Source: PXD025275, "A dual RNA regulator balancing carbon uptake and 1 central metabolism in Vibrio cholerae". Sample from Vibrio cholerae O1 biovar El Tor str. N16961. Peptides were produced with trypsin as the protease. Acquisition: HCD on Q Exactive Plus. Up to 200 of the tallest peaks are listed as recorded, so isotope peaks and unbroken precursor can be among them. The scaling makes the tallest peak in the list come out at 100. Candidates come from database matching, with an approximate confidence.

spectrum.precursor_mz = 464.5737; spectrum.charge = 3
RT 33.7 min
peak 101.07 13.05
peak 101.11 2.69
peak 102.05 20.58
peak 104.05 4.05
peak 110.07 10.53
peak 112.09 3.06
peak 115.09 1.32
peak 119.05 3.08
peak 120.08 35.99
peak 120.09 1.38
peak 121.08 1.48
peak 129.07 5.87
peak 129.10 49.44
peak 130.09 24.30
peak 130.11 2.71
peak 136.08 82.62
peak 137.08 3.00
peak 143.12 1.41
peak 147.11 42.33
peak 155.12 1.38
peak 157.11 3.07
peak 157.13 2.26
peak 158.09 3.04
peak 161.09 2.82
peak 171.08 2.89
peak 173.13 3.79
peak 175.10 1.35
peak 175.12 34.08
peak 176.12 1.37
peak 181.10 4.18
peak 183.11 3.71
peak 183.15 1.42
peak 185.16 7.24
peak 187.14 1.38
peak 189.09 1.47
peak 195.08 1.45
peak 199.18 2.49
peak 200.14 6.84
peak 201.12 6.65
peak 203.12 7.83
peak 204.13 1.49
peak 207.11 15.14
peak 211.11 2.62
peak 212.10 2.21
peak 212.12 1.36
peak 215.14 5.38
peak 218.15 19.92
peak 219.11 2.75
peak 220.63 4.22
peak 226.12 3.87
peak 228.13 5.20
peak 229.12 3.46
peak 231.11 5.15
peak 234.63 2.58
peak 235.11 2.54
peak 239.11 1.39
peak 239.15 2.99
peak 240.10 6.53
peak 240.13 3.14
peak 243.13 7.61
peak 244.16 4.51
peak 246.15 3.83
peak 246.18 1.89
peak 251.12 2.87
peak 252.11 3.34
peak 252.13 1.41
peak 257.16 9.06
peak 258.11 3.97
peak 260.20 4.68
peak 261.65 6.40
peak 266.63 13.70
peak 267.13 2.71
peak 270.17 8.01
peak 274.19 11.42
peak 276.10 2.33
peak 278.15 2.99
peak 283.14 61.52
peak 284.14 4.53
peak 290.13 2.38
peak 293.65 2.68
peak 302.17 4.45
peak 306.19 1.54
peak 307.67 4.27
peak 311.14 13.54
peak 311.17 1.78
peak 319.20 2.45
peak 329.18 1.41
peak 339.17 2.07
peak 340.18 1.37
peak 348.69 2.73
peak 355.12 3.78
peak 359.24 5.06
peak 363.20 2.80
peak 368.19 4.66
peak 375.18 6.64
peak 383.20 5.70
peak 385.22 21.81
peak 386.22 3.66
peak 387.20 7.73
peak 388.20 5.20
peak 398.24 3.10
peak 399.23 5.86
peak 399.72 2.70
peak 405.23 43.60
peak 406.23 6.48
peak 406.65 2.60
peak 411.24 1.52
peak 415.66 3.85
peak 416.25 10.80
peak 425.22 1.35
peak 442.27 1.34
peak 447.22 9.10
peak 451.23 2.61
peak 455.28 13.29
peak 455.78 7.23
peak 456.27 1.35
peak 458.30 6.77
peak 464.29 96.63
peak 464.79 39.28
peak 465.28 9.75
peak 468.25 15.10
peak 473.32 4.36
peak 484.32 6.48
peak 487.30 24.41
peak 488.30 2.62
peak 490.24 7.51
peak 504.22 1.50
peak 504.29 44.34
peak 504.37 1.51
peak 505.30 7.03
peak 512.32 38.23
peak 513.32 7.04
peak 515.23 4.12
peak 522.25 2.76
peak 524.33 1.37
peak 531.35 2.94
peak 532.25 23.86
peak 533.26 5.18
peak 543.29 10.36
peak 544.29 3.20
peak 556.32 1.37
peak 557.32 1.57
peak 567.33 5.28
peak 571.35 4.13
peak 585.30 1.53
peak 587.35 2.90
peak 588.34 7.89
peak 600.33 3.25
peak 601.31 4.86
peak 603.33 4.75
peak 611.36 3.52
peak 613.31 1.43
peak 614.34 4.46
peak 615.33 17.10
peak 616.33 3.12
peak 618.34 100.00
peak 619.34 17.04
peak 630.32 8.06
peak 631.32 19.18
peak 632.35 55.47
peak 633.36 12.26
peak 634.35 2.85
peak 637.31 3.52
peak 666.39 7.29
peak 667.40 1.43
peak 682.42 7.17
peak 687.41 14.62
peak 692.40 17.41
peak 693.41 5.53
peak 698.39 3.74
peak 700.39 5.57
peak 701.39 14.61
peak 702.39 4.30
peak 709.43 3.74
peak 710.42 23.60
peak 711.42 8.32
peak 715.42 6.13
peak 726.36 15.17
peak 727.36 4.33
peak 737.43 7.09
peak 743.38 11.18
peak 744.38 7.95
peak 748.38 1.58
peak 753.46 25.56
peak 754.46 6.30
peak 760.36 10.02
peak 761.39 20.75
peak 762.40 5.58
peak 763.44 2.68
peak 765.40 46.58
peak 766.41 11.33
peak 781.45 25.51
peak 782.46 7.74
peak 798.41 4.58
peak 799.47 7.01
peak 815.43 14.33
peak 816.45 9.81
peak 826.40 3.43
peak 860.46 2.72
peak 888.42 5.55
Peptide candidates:
  KQQM(ox)VEQVMVR (prob. 0.99)
Modified residues: oxidation on M4
Error: -4.9 ppm
Explained intensity: 28%
Bond coverage: 9 of 10
From protein: Negative modulator of initiation of replication (seqA, Q9KQA4)
Location: 152-162
Order not shown by the fragments: K1-Q2
Fragment annotation: 101.07 = immonium Q; 101.11 = a1; 102.05 = immonium E; 104.05 = immonium M; 112.09 = immonium R-NH3; 120.08 = b2-H2O++; 157.11 = y1-H2O; 158.09 = y1-NH3; 175.12 = y1; 176.12 = y1 M+1; 203.12 = y3++; 239.15 = b2-H2O; 240.13 = b2-NH3; 257.16 = b2; 266.63 = b4++; 267.13 = b4++ M+1; 274.19 = y2; 368.19 = b3-NH3; 385.22 = b3; 386.22 = b3 M+1; 405.23 = y3; 406.23 = y3 M+1; 468.25 = b4-CH4SO; 504.29 = y4; 505.30 = y4 M+1; 515.23 = b4-NH3; 532.25 = b4; 533.26 = b4 M+1; 567.33 = b5-CH4SO; 603.33 = a5; 613.31 = b5-H2O; 615.33 = y5-NH3; 616.33 = y5-NH3 M+1; 631.32 = b5; 632.35 = y5; 633.36 = y5 M+1; 743.38 = y6-H2O; 744.38 = y6-H2O M+1; 760.36 = b6; 761.39 = y6; 762.40 = y6 M+1; 860.46 = y7; 888.42 = b7